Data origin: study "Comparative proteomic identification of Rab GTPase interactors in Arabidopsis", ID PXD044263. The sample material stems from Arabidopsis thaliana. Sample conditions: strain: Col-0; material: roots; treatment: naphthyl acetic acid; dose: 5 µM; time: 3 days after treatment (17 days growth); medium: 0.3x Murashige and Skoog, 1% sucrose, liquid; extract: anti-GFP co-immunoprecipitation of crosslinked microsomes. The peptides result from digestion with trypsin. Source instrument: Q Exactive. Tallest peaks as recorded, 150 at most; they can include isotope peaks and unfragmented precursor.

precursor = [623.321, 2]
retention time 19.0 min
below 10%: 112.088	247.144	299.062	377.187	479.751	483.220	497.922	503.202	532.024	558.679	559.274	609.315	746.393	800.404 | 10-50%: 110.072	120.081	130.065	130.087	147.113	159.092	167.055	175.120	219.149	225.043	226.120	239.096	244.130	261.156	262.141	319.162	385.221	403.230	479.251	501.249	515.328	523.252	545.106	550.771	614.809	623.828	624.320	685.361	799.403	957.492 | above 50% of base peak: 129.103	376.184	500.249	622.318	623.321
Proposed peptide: RVEN(deam)GKNWNK - 0.99
PTMs: deamidation on N4; Explained intensity: 45%; Bond coverage: 6 of 9; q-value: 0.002; Residues the ladder does not order: R1-E3, G5-K6
Peak assignments: 112.09: imm. R-NH3, 129.10: y1-H2O, 130.09: y1-NH3, 147.11: y1, 159.09: imm. W, 244.13: y2-NH3, 261.16: y2, 385.22: b3, 483.22: b4-NH3, 500.25: b4, 501.25: b4 isotope, 614.81: parent-NH3++, 623.32: parent++, 623.83: parent++ isotope, 685.36: b6, 746.39: y6, 799.40: b7, 800.40: b7 isotope